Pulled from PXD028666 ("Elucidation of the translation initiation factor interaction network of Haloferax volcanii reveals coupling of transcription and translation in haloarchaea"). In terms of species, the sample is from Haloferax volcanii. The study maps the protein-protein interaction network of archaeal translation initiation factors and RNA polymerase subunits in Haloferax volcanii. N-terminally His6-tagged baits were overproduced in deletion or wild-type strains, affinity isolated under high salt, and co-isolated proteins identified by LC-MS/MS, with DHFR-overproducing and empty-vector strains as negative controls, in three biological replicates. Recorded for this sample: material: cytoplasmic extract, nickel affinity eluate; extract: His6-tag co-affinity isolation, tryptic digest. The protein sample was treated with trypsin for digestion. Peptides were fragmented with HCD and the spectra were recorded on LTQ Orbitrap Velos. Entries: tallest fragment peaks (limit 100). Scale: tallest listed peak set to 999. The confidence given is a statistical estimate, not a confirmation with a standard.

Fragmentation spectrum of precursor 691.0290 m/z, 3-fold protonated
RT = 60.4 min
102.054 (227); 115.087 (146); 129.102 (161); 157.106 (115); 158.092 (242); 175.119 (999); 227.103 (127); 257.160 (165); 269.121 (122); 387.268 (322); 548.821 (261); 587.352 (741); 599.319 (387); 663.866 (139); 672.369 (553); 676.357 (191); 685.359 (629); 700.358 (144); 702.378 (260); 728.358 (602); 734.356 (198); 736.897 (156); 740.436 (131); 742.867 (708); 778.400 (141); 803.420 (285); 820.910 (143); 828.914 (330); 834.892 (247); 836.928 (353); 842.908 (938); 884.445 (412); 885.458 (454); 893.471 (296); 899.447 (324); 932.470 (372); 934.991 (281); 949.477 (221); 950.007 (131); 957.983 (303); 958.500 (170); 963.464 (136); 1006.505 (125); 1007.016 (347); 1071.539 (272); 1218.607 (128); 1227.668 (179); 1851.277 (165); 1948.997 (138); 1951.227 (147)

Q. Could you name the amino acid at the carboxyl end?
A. R, arginine.

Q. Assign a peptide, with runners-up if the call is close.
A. RELAEEVGVRETDAELVR, very high, 99%

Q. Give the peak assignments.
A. y1 = 175.119; y3 = 387.268; y5 = 587.352; y6 = 702.378; y7 = 803.420; y8 = 932.470; y12²⁺ = 672.369; y13²⁺ = 736.897; y15²⁺ = 836.928; y16²⁺ = 893.471; y17²⁺ = 957.983; b5 = 599.319; b6 = 728.358; b8 = 884.445; b12²⁺ = 685.359; b13²⁺ = 742.867; b14²⁺ = 778.400; b15²⁺ = 842.908; b16²⁺ = 899.447; y1-NH3 = 158.092; y2-NH3 = 257.160; y9-NH3 = 1071.539; y12-NH3²⁺ = 663.866; y17-NH3²⁺ = 949.477; b2-NH3 = 269.121; b12-H2O²⁺ = 676.357; b13-NH3²⁺ = 734.356; a6 = 700.358; immonium E = 102.054

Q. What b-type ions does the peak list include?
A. b5, b6, b8, b12, b13, b14, b15 and b16.

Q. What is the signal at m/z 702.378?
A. It is y6 at m/z 702.378: the last 6 residues (DAELVR), charge 1+.

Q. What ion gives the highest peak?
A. m/z 175.119 corresponds to y1, i.e. the last residue (R), charge 1+.

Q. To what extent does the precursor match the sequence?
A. theoretical_mz=691.0308; error=-2.6 ppm.